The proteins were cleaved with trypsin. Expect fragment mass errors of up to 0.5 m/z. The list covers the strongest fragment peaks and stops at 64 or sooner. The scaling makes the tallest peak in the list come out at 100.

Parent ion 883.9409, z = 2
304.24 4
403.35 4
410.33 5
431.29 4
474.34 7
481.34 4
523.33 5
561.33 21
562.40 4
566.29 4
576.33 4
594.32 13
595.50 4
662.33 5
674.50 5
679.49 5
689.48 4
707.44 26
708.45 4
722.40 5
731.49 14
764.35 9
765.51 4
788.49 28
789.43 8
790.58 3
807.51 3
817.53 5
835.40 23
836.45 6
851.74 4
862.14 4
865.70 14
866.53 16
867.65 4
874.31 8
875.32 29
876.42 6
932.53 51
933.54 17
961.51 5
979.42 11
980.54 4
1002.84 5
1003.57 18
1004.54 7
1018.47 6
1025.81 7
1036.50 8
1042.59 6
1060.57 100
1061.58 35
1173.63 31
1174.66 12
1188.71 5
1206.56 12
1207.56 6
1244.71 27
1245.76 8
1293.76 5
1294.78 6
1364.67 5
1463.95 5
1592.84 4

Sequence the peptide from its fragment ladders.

For the precursor at m/z 883.9409 in charge state 2+, the neutral mass is 1765.867 Da.

y ions, from the C-terminus, starting at water plus a proton (19.018):
y2 304.24: +285.22 = perhaps E + R, or V + W (order unknown)
y3 403.35: +99.11 = V
y4 474.34: +70.99 = A
y5 561.33: +86.99 = S
y6 674.50: +113.17 = L/I
y7 731.49: +56.99 = G
y8 788.49: +57.00 = G
y10 932.53: +144.04 = perhaps G + S (order unknown)
y11 1003.57: +71.04 = A
y12 1060.57: +57.00 = G
y13 1173.63: +113.06 = L/I
y14 1244.71: +71.08 = A
Interval from the last y ion to the full peptide (MH+): 522.16 = a gap, left open

From the N-terminus, the b series, with one proton (1.007) as its origin:
b 523.33: +522.32 = a gap, left open
b 594.32: +70.99 = A
b 707.44: +113.12 = L/I
b 764.35: +56.91 = G
b 835.40: +71.05 = A
b 979.42: +144.02 = perhaps G + S (order unknown)
b 1036.50: +57.08 = G
b 1206.56: +170.06 = perhaps A + V, or G + L/I (order unknown)
b 1293.76: +87.20 = S
b 1364.67: +70.91 = A
b 1592.84: +228.17 = perhaps D + L/I, or E + V, or M + P, or N + N (order unknown)
The gap from the last b ion to the whole peptide (MH+, less water) is 156.02, which corresponds to R

The complement of y 304.24 lies 129.20 from b 1592.84: E

That gives {522.32}ALGA{144.02}GGLSAVER; these steps do not settle the rest. L is written for L/I.

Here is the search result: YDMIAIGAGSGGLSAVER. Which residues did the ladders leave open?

522.32 = YDMI (calculated 522.215)
144.02 = GS (calculated 144.053)
Total: 1765.867 Da calculated, 1765.867 Da from the precursor.

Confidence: firm, 99%
Annotated peaks: 304.24 [y2]; 403.35 [y3]; 474.34 [y4]; 523.33 [b4]; 561.33 [y5]; 562.40 [y5 isotope]; 566.29 [a5]; 576.33 [b5-H2O]; 594.32 [b5]; 595.50 [b5 isotope]; 674.50 [y6]; 689.48 [b6-H2O]; 707.44 [b6]; 708.45 [b6 isotope]; 731.49 [y7]; 764.35 [b7]; 765.51 [b7 isotope]; 788.49 [y8]; 789.43 [y8 isotope]; 807.51 [a8]; 817.53 [b8-H2O]; 835.40 [b8]; 836.45 [b8 isotope]; 932.53 [y10]; 933.54 [y10 isotope]; 961.51 [b10-H2O]; 979.42 [b10]; 980.54 [b10 isotope]; 1003.57 [y11]; 1004.54 [y11 isotope]; 1018.47 [b11-H2O]; 1036.50 [b11]; 1042.59 [y12-H2O]; 1060.57 [y12]; 1061.58 [y12 isotope]; 1173.63 [y13]; 1174.66 [y13 isotope]; 1188.71 [b13-H2O]; 1206.56 [b13]; 1207.56 [b13 isotope]; 1244.71 [y14]; 1245.76 [y14 isotope]; 1293.76 [b14]; 1364.67 [b15]; 1592.84 [b17]